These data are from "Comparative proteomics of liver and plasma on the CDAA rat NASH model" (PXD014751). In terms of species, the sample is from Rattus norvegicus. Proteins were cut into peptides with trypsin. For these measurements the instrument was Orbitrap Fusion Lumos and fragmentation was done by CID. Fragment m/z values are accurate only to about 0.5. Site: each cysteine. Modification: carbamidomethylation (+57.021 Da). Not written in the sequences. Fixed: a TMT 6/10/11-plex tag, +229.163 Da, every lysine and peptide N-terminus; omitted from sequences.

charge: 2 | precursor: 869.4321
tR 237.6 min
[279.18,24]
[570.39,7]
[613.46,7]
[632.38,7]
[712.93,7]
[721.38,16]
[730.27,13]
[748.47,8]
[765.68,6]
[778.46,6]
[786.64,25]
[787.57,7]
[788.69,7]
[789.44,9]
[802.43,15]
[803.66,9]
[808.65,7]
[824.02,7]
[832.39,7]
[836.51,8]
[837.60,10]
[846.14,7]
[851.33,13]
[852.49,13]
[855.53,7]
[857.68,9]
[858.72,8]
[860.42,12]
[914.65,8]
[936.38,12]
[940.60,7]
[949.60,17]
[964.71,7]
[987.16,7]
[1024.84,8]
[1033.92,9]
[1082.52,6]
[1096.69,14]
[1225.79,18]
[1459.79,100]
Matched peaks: 279.18 y2 +PY; 789.44 y6; 936.38 y7 +F; 802.43 b6; 949.60 b7 +F; 1096.69 b8 +F; 1225.79 b9 +E; 1459.79 b11 +SM[+15.9949]; 860.42 p-18(2+)
Ranking:
  ISATSIFFESM[+15.9949]PY	0.90
Mods: oxidation on M11; Chemical formula: C78[13C]4H121N14[15N]O24S; Monoisotopic mass: 1736.8534 Da; Share of listed intensity explained: 45%; Cleavages seen: 5 of 12; Neutral mass: 1736.850 Da; Cleavage: one end was not made by the enzyme; Order taken from the database: I1-I6, S10-M11, P12-Y13